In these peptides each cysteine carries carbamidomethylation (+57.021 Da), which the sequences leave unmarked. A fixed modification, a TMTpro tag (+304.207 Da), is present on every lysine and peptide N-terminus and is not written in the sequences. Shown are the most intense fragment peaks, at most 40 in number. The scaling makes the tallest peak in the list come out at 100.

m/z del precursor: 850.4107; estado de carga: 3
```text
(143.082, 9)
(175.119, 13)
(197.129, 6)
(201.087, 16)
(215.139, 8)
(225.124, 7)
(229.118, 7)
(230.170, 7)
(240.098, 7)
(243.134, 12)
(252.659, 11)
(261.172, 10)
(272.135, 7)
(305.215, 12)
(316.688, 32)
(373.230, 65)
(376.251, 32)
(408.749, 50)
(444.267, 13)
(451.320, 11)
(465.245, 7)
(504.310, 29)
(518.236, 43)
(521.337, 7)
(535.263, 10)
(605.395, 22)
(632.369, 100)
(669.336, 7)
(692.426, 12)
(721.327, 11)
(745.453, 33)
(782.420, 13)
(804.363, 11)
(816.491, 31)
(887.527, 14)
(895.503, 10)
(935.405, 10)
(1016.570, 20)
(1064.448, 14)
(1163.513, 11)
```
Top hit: AQQLAAELEVEM(+15.99)M(+15.99)ADMYNR, very low, 35% / AQQLAAELEVEM(+15.99)MADM(+15.99)YNR, very low, 30% / AQQLAAELEVEMM(+15.99)ADM(+15.99)YNR, very low, 25%
Positional isomers that this scan does not fully resolve.
Source protein: Mitochondrial import inner membrane translocase subunit Tim10 (Timm10, P62074)
Residues: 6-24
Organism: Rattus norvegicus
Precursor neutral mass: 2548.210 Da
Peak annotations under the best match:
```text
(143.082, 9) unassigned
(175.119, 13) y1
(197.129, 6) unassigned
(201.087, 16) unassigned
(215.139, 8) unassigned
(225.124, 7) unassigned
(229.118, 7) unassigned
(230.170, 7) unassigned
(240.098, 7) unassigned
(243.134, 12) unassigned
(252.659, 11) unassigned
(261.172, 10) unassigned
(272.135, 7) y2-NH3
(305.215, 12) intact tag
(316.688, 32) unassigned
(373.230, 65) unassigned
(376.251, 32) b1
(408.749, 50) unassigned
(444.267, 13) unassigned
(451.320, 11) unassigned
(465.245, 7) unassigned
(504.310, 29) b2
(518.236, 43) unassigned
(521.337, 7) unassigned
(535.263, 10) unassigned
(605.395, 22) unassigned
(632.369, 100) b3
(669.336, 7) unassigned
(692.426, 12) unassigned
(721.327, 11) unassigned
(745.453, 33) b4
(782.420, 13) unassigned
(804.363, 11) unassigned
(816.491, 31) b5
(887.527, 14) b6
(895.503, 10) unassigned
(935.405, 10) unassigned
(1016.570, 20) b7
(1064.448, 14) unassigned
(1163.513, 11) unassigned
```

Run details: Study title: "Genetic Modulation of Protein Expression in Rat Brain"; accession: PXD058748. The sample analysed here came from Rattus norvegicus. Experimental condition: material: whole brain. Enzyme used for proteolysis: trypsin. Tandem mass spectra were obtained on Orbitrap Fusion by means of HCD fragmentation.